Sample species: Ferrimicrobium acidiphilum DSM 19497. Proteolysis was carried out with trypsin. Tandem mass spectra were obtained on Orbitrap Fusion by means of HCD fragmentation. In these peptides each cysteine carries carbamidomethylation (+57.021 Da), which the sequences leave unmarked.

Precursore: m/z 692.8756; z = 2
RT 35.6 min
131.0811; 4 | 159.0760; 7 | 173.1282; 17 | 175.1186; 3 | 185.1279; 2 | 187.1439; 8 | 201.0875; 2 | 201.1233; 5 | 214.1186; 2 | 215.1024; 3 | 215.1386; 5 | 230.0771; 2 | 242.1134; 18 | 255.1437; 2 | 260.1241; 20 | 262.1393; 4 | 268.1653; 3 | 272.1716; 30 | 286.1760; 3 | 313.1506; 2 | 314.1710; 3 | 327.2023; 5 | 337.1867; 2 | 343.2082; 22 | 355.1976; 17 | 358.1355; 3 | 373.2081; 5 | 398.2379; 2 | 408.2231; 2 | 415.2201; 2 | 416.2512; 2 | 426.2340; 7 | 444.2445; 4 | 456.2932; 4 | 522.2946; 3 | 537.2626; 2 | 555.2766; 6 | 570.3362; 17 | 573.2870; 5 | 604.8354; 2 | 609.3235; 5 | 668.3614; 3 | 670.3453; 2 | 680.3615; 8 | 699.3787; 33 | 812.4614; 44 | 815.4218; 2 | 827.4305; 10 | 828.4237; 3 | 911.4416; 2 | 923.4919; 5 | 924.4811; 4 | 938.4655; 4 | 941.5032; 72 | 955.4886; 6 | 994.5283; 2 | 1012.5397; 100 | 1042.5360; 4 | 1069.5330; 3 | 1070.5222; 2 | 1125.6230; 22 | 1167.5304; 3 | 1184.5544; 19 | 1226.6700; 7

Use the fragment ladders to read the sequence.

In neutral form, the 2+ precursor at m/z 692.8756 has a mass of 1383.737 Da.

y ladder, read from the C-terminal end, beginning with water plus a proton (19.018):
y1 175.1186: +156.1008 = R
y2 272.1716: +97.0530 = P
y3 343.2082: +71.0366 = A
y4 456.2932: +113.0850 = L/I
y5 570.3362: +114.0430 = N
y6 699.3787: +129.0425 = E
y7 812.4614: +113.0827 = L/I
y8 941.5032: +129.0418 = E
y9 1012.5397: +71.0365 = A
y10 1125.6230: +113.0833 = L/I
y11 1226.6700: +101.0470 = T
From the last y ion up to MH+: 158.07 = possibly A + S, or G + T

b series from the N-terminal end, starting value H+ (1.007):
b2 159.0760: +158.0687 = possibly A + S, or G + T
b3 260.1241: +101.0481 = T
b4 373.2081: +113.0840 = L/I
b5 444.2445: +71.0364 = A
b6 573.2870: +129.0425 = E
b ion 1042.5360: +469.2490 = a gap, left open
Last b -> MH+ - H2O (whole peptide): 324.20 = a gap, left open

The steps fix [158.0687]TLAELENLAPR, where a mass stands for residues that they leave open. L = Leu or Ile.

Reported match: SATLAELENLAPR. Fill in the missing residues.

The gap of 158.0687 is SA, calculated 158.069.
Calculated mass 1383.736 Da; observed 1383.737 Da.

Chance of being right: 0.99
Explained peaks: 131.0811 [a2], 159.0760 [b2], 175.1186 [y1], 185.1279 [int LA], 187.1439 [int TL-CO], 201.0875 [int AE], 215.1386 [int TL], 242.1134 [b3-H2O], 255.1437 [y2-NH3], 260.1241 [b3], 268.1653 [int ATL-H2O], 272.1716 [y2], 286.1760 [int ATL], 314.1710 [int LAE], 343.2082 [y3], 355.1976 [b4-H2O], 373.2081 [b4], 415.2201 [int TLAE], 416.2512 [a5], 426.2340 [b5-H2O], 444.2445 [b5], 456.2932 [y4], 555.2766 [b6-H2O], 570.3362 [y5], 573.2870 [b6], 604.8354 [y11-H2O++], 668.3614 [b7-H2O], 699.3787 [y6], 812.4614 [y7], 911.4416 [b9-H2O], 923.4919 [y8-H2O], 924.4811 [y8-NH3], 941.5032 [y8], 994.5283 [y9-H2O], 1012.5397 [y9], 1042.5360 [b10], 1125.6230 [y10], 1226.6700 [y11]
Looks chimeric with: SLNNQFASFIDK, 2+, precursor 692.35. Ions: 201.1233 [b2], 262.1393 [y2], 522.2946 [y4], 609.3235 [y5], 680.3615 [y6], 827.4305 [y7], 955.4886 [y8], 1069.5330 [y9]